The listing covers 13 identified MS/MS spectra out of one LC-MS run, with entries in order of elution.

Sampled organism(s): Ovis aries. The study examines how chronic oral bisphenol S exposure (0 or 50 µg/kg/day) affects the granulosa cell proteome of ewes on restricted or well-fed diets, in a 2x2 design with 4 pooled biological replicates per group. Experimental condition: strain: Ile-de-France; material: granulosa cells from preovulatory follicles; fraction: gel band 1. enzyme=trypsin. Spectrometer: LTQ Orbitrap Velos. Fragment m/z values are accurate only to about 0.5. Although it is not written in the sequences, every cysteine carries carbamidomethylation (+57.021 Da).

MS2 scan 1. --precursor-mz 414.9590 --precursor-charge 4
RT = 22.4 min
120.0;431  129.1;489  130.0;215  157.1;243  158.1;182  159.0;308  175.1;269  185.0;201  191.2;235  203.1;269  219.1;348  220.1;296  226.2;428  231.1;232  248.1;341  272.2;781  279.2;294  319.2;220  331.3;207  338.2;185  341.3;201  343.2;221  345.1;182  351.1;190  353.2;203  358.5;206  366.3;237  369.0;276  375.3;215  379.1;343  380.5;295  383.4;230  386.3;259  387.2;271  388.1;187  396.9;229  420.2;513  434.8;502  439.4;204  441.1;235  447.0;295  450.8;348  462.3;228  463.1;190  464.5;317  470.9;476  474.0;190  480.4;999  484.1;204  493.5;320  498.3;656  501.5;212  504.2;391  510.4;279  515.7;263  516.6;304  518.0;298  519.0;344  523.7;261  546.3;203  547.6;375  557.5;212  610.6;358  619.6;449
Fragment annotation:
557.5: y4
434.8: y7²⁺ +PTI
547.6: y9²⁺ +PK
470.9: y13³⁺
248.1: b2 +CS
319.2: b3 +A
331.3: b7²⁺
129.1: y1-H2O
420.2: y3 or b4
619.6: y11²⁺ or b12²⁺
159.0: immonium W
Assignment: CSATGSPKPTIHWSK - secure, 99%
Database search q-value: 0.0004 | Stretches of unproven order: C1-S2, T4-S6, P9-I11, H12-K15

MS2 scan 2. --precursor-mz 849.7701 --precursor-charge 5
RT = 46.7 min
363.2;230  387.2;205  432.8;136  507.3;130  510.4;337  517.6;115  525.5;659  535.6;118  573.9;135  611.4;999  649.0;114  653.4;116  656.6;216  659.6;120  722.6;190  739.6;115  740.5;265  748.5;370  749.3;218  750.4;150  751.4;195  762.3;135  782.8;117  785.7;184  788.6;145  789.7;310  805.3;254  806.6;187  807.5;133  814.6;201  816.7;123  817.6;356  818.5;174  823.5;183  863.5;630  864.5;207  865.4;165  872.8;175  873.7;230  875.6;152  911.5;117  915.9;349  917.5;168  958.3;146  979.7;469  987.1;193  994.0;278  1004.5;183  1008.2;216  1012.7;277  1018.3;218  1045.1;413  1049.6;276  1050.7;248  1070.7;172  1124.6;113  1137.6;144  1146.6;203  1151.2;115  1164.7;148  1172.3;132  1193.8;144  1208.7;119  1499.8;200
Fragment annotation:
363.2: y3 +STR
510.4: y4 +F
611.4: y5 +T
748.5: y6 +H
863.5: y7 +D
1049.6: y8 +W
525.5: y8²⁺
1164.7: y9 +D
656.6: y10²⁺ +F
1045.1: y18²⁺
911.5: b9
1499.8: b14
1151.2: b22²⁺
1208.7: b23²⁺ +D
1146.6: y9-H2O
749.3: y6 isotope
864.5: y7 isotope
Assignment: TVTNAEGHTETTKEVVKSEDGSDCGDADFDWDHTFSTR - probable, 90%
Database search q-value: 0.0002 | Stretches of unproven order: T1-T9, E10-E14, V15-D20, G21-S22, C24-D28, S36-R38

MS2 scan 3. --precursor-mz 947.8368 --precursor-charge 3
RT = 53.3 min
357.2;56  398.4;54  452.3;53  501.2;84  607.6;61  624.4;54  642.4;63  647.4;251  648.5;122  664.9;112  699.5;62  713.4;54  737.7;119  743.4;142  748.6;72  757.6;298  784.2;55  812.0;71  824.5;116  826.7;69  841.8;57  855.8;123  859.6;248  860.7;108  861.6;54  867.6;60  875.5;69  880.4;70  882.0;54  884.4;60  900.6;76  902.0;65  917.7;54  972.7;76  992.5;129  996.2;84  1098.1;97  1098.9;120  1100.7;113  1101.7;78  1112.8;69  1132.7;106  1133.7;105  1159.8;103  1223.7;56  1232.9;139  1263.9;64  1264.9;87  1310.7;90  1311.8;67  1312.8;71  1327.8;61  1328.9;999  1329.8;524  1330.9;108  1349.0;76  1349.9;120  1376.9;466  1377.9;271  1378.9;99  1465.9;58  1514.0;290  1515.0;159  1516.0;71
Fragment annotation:
647.4: y6
859.6: y8 +PD
972.7: y9 +L
1132.7: y10 +C
1328.9: y12 +PV
664.9: y12²⁺
1465.9: y13 +H
398.4: b3 +LKR
737.7: b6 +PIE
1100.7: b9 +FSE
1263.9: b10 +Y
1376.9: b11 +I
1514.0: b12 +H
757.6: b12²⁺
855.8: b14²⁺ +PV
1098.1: b18²⁺
1312.8: b22²⁺
748.6: b12-H2O²⁺
648.5: y6 isotope
860.7: y8 isotope
1101.7: b9 isotope
1329.8: y12 isotope
1377.9: b11 isotope
1515.0: b12 isotope
Assignment: LKRPIEFSEYIHPVCLPDKETAAK - secure, 99%
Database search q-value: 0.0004 | Stretches of unproven order: L1-R3, P4-E6, F7-E9, P13-V14, P17-D18, K19-A22, A23-K24

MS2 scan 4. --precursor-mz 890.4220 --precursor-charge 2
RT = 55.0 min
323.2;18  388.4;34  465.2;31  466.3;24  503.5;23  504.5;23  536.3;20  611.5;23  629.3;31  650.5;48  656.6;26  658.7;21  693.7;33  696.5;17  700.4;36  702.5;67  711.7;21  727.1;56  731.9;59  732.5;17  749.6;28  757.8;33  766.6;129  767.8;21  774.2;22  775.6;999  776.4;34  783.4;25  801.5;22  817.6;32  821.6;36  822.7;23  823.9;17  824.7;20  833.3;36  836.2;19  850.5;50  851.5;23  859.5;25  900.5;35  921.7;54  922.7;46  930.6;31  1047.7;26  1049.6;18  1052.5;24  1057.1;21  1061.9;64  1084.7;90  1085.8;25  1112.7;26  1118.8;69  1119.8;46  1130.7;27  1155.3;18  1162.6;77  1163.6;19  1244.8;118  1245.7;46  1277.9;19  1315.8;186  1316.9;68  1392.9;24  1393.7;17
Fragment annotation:
388.4: y3 +KLK
503.5: y4 +D
650.5: y5 +F
749.6: y6 +V
850.5: y7 +T
921.7: y8 +A
1084.7: y9 +Y
1244.8: y10 +C
1315.8: y11 +A
727.1: y12²⁺ +H
775.6: y13²⁺ +P
465.2: b4
536.3: b5 +A
859.5: b7 +CY
1130.7: b10 +ATV
732.5: y6-NH3
766.6: y13-H2O²⁺
1112.7: b10-H2O
851.5: y7 isotope
1085.8: y9 isotope
1245.7: y10 isotope
1316.9: y11 isotope
Assignment: DDPHACYATVFDKLK - secure, 99%
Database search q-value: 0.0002 | Stretches of unproven order: K13-K15

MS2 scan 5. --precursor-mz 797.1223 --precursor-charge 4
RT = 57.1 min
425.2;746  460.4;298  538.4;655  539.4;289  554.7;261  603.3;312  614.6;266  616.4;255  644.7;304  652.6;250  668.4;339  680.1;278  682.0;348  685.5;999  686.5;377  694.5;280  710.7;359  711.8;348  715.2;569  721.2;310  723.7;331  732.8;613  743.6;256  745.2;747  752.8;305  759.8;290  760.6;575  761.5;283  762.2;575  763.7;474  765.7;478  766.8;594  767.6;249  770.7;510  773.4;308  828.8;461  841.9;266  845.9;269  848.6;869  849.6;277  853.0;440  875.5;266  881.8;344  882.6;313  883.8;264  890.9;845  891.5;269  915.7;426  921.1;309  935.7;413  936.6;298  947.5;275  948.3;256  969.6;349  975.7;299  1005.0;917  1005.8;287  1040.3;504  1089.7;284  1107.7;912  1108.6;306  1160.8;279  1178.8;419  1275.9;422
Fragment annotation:
538.4: y4
685.5: y5 +F
848.6: y6 +Y
935.7: y7 +S
1107.7: y9 +DG
1178.8: y10 +A
682.0: b12²⁺
890.9: b16²⁺
1040.3: b19²⁺ +LDA
975.7: b26³⁺ or y8-NH3
539.4: y4 isotope
686.5: y5 isotope
849.6: y6 isotope
936.6: y7 isotope
1108.6: y9 isotope
Assignment: ARQPESEDKYGTTTSQLDADGSYFLYSR - probable, 90%
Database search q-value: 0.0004 | Stretches of unproven order: A1-T12, T13-Q16, L17-D18, D20-G21, L25-R28

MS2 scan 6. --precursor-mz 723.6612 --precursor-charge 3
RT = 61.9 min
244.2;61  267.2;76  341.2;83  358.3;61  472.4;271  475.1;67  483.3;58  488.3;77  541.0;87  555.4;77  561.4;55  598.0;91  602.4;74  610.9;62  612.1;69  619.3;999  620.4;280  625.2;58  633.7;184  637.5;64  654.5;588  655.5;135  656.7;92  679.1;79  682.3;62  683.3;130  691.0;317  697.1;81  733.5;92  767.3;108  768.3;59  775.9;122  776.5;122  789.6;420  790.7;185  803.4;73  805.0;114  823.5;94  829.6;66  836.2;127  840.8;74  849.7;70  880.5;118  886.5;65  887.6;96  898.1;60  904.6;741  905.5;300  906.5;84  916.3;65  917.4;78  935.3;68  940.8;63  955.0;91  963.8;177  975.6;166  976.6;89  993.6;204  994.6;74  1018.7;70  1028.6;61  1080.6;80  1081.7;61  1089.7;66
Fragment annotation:
358.3: y3 +NPK
472.4: y4 +N
619.3: y5 +M[Oxidation]
789.6: y7 +AV
904.6: y8 +D
975.6: y9 +A
1089.7: y10 +N
805.0: y15²⁺
561.4: b4
880.5: b7 +FGD
993.6: b8 +L
1080.6: b9 +S
541.0: b9²⁺
598.0: b10²⁺ +N
633.7: b11²⁺ +A
691.0: b12²⁺ +D
775.9: b14²⁺ +AV
849.7: b15²⁺ +M[Oxidation]
963.8: b17²⁺ +NN
602.4: y5-NH3
886.5: y8-H2O
887.6: y8-NH3
267.2: a2
620.4: y5 isotope
790.7: y7 isotope
905.5: y8 isotope
976.6: y9 isotope
994.6: b8 isotope
1081.7: b9 isotope
Assignment: FFEHFGDLSNADAVM[Oxidation]NNPK - secure, 99%
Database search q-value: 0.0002 | Stretches of unproven order: F1-H4, F5-D7, A13-V14, P18-K19

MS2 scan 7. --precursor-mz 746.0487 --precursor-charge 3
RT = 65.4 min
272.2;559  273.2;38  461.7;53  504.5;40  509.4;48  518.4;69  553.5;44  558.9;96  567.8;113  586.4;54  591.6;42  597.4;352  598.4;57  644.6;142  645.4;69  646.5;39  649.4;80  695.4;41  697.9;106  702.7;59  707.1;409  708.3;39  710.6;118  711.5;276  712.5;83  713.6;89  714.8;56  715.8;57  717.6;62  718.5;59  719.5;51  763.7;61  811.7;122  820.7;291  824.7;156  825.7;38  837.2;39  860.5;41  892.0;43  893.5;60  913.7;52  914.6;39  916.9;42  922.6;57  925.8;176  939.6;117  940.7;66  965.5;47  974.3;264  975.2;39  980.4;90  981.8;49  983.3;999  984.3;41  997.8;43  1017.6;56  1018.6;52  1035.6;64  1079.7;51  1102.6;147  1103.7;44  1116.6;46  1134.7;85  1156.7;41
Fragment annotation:
272.2: y2 +PR
597.4: y5 +PLD
711.5: y6 +N
824.7: y7 +L
939.6: y8 +D
1102.6: y9 +Y
1035.6: b9
518.4: b9²⁺
1134.7: b10 +V
567.8: b10²⁺
649.4: b11²⁺ +Y
707.1: b12²⁺ +D
763.7: b13²⁺ +L
820.7: b14²⁺ +N
925.8: b16²⁺ +PL
983.3: b17²⁺ +D
713.6: y12-H2O²⁺
1116.6: b10-H2O
558.9: b10-H2O²⁺
697.9: b12-H2O²⁺
811.7: b14-H2O²⁺
974.3: b17-H2O²⁺
598.4: y5 isotope
712.5: y6 isotope
825.7: y7 isotope
940.7: y8 isotope
1103.7: y9 isotope
Assignment: EGALHREEIVYDLNPLDPR - secure, 99%
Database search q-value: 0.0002 | Stretches of unproven order: E1-I9, P15-L16, P18-R19

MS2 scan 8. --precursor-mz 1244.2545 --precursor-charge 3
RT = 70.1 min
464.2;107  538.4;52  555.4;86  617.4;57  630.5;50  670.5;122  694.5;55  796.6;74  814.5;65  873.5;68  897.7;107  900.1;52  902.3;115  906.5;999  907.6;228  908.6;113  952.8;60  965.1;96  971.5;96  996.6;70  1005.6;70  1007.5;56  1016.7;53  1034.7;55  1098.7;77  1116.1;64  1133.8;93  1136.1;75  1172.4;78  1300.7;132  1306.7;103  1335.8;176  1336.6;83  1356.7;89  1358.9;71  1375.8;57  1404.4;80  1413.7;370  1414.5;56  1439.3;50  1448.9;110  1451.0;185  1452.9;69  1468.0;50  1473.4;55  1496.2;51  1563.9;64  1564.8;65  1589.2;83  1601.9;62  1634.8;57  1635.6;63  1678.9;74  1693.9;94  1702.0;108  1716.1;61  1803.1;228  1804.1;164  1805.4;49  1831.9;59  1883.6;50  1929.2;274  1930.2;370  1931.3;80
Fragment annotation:
464.2: y4
694.5: y6 +TE
906.5: y8 +PD
1005.6: y9 +V
1133.8: y10 +Q
1335.8: y12 +SD
1448.9: y13 +L
1563.9: y14 +D
1634.8: y15 +A
1803.1: y17 +PA
902.3: y17²⁺
1300.7: y24²⁺
1451.0: y27²⁺ +GQD
1589.2: y29²⁺ +YL
1702.0: y31²⁺ +PE
555.4: b5
1016.7: b9
1929.2: b17
965.1: b17²⁺
538.4: b5-NH3
814.5: b7-NH3
1404.4: b26-H2O²⁺
1452.9: b27-H2O²⁺
907.6: y8 isotope
1336.6: y12 isotope
1564.8: y14 isotope
1804.1: y17 isotope
1930.2: b17 isotope
Assignment: TLNPEYLGQDGVQREEVPAADLSDQVPDTESETK - probable, 90%
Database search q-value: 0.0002 | Stretches of unproven order: T1-N3, P4-E5, Y6-L7, G8-Q9, G11-V17, P18-A19, S23-D24, P27-D28, T29-E30, S31-K34

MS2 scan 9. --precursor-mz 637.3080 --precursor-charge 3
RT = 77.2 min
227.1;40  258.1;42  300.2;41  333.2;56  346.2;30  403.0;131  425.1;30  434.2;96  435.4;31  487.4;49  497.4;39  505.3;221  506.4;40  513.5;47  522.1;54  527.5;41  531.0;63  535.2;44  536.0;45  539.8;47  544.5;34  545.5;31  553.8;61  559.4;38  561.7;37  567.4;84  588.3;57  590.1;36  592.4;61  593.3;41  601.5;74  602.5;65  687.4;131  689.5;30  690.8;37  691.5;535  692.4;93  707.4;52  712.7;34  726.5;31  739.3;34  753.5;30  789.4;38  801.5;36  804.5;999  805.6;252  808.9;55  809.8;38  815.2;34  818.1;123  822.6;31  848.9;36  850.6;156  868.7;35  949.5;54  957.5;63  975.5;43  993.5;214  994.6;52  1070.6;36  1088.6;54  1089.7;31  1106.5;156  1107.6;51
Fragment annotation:
333.2: y2 +WK
434.2: y3 +T
505.3: y4 +A
691.5: y5 +W
804.5: y6 +I
1088.6: y9 +NGI
818.1: y14²⁺
868.7: y15²⁺ +T
707.4: b7
993.5: b10 +DNG
1106.5: b11 +I
553.8: b11²⁺
789.4: b15²⁺
258.1: b3-H2O
403.0: y6²⁺ or b8-H2O²⁺
435.4: y3 isotope
506.4: y4 isotope
692.4: y5 isotope
805.6: y6 isotope
994.6: b10 isotope
1089.7: y9 isotope
1107.6: b11 isotope
Assignment: SSTPNGYDNGIIWATWK - secure, 99%
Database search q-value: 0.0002 | Stretches of unproven order: P4-Y7, N9-G10, W16-K17

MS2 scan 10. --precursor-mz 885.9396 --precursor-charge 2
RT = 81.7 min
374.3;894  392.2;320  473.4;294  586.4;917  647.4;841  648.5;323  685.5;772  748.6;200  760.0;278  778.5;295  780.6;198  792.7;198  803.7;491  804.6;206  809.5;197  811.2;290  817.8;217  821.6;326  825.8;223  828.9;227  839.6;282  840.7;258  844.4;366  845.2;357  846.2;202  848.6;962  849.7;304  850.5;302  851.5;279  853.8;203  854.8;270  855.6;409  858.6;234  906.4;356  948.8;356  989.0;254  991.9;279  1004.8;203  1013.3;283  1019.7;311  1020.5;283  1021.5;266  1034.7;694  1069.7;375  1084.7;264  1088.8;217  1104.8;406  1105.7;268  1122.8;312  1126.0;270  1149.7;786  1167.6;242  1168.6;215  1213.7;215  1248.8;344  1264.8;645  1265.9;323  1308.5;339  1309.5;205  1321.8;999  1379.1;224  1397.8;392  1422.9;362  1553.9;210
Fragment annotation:
374.3: y4
473.4: y5 +V
586.4: y6 +L
685.5: y7 +V
848.6: y8 +Y
1034.7: y9 +W
1149.7: y10 +D
1264.8: y11 +D
1321.8: y12 +G
1422.9: y13 +T
1397.8: b12
1553.9: b14 +GV
760.0: y14-H2O²⁺
906.4: b8-NH3
1167.6: b10-H2O
849.7: y8 isotope
1168.6: b10-H2O isotope
1265.9: y11 isotope
Assignment: FSNTGDDWYVLVGVAK - secure, 99%
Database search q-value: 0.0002 | Stretches of unproven order: F1-N3, G13-V14, A15-K16

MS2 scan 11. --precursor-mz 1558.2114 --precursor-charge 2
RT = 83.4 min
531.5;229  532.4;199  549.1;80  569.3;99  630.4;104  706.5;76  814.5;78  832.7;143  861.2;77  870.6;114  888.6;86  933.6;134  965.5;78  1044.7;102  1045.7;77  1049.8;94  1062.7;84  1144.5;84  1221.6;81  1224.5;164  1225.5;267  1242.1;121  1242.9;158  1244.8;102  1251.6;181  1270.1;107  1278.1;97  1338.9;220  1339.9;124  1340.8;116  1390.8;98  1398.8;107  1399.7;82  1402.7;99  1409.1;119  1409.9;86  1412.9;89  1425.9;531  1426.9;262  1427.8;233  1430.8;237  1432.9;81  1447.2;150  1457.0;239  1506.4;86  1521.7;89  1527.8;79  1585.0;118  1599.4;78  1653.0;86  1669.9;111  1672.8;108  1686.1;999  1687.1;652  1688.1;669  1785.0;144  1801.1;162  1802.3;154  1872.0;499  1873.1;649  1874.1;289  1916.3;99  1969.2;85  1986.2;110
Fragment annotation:
531.5: y4
832.7: y7 +SVD
933.6: y8 +T
1338.9: y11 +NYQ
1425.9: y12 +S
1686.1: y14 +FL
1801.1: y15 +D
1872.0: y16 +A
1251.6: y22²⁺
1244.8: b11
1430.8: b13 +AD
814.5: y7-H2O
1044.7: y9-NH3
1672.8: b15-H2O
1402.7: a13
1412.9: y24²⁺ or b13-H2O
1045.7: y9-NH3 isotope
1339.9: y11 isotope
1426.9: y12 isotope
1687.1: y14 isotope
1873.1: y16 isotope
Assignment: FGSYCPTTCGIADFLSNYQTSVDKDLR - probable, 90%
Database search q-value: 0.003 | Stretches of unproven order: F1-C5, P6-I11, F14-L15, N17-Q19, S21-D23, K24-R27

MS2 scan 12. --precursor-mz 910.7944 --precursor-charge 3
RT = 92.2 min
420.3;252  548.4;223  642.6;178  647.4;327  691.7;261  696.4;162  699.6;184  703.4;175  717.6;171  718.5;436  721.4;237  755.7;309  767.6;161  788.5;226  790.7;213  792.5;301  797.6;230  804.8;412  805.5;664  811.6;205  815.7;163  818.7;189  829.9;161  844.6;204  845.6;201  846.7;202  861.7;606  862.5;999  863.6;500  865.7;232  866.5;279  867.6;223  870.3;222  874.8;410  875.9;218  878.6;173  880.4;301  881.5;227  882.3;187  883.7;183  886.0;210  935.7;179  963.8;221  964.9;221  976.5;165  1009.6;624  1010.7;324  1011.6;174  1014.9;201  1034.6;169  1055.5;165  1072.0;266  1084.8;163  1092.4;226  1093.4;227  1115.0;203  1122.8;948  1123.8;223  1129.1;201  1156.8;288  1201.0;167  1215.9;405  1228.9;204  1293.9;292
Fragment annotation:
420.3: y3 +SWK
548.4: y4 +Q
647.4: y5 +V
718.5: y6 +A
805.5: y7 +S
862.5: y8 +G
1009.6: y9 +F
1122.8: y10 +L
880.4: y15²⁺
1093.4: y19²⁺
755.7: b13²⁺
804.8: b14²⁺ +V
861.7: b15²⁺ +L
963.8: b17²⁺ +FG
788.5: y7-NH3
863.6: y8 isotope
1010.7: y9 isotope
1123.8: y10 isotope
Assignment: ILGDM[Oxidation]RPGDYFDLVLFGSAVQSWK - secure, 98%
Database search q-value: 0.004 | Stretches of unproven order: I1-M5, R6-D9, Y10-L13, S22-K24

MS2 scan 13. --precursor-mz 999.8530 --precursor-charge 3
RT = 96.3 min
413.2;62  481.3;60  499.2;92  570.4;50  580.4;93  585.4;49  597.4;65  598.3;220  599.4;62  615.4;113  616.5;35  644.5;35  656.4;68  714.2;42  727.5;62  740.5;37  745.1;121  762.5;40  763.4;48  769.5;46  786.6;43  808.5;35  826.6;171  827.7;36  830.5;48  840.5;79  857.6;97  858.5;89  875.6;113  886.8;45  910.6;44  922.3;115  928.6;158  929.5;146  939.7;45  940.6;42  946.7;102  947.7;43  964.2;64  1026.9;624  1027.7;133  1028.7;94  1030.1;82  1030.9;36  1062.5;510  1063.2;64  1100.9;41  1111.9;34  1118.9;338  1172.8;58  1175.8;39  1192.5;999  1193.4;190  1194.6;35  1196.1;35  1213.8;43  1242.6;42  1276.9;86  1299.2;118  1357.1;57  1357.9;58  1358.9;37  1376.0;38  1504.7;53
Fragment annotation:
585.4: y5
656.4: y6 +A
769.5: y7 +L
826.6: y8 +G
939.7: y9 +L
570.4: y11²⁺ +LS
1357.9: y13 +AM[Oxidation]
1026.9: y21²⁺
1062.5: y22²⁺ +A
1118.9: y23²⁺ +L
1192.5: y24²⁺ +F
1299.2: y26²⁺ +NV
615.4: b7
762.5: b8 +F
875.6: b9 +L
946.7: b10 +A
1030.1: b22²⁺
808.5: y8-H2O
597.4: b7-H2O
857.6: b9-H2O
616.5: b7 isotope
827.7: y8 isotope
947.7: b10 isotope
1358.9: y13 isotope
Assignment: AGSADNVFLAPVGVSAALAM[Oxidation]LSLGLAGDTHR - secure, 98%
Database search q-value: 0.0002 | Stretches of unproven order: A1-D5, N6-V7, P11-L18, A19-M20, L21-S22, G27-R31